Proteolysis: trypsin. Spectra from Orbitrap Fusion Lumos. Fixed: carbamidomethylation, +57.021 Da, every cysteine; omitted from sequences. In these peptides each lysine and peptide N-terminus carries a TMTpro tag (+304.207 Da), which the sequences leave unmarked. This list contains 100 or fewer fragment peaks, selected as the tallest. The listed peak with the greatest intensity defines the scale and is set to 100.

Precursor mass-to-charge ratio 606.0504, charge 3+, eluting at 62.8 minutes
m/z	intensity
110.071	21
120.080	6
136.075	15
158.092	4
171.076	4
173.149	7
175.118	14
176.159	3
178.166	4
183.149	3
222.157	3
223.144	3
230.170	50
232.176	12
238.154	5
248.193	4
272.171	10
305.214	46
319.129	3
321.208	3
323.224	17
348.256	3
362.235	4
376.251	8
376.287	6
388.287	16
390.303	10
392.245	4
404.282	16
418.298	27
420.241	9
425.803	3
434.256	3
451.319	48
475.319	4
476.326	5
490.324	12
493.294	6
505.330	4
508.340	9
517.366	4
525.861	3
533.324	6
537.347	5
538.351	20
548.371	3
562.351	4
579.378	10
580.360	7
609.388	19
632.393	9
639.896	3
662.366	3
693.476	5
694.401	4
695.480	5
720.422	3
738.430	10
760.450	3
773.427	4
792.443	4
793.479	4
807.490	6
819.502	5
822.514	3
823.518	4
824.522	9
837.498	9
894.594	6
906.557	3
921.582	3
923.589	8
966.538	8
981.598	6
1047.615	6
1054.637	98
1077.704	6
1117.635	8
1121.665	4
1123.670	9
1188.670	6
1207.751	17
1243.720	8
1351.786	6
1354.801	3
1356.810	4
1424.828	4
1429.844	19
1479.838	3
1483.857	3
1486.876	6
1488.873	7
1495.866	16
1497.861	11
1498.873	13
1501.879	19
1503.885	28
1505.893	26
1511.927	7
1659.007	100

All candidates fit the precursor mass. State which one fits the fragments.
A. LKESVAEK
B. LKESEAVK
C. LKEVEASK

Option C.

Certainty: 0.99
Marked peaks: [(451.32, "y1+"), (538.35, "y2+"), (609.39, "y3+"), (738.43, "y4+"), (837.50, "y5+"), (966.54, "y6+"), (418.30, "b1+"), (425.80, "b2++"), (490.32, "b3++"), (1207.75, "b5+"), (639.90, "b6++"), (720.42, "y4-H2O+"), (390.30, "a1+"), (305.21, "intact tag")]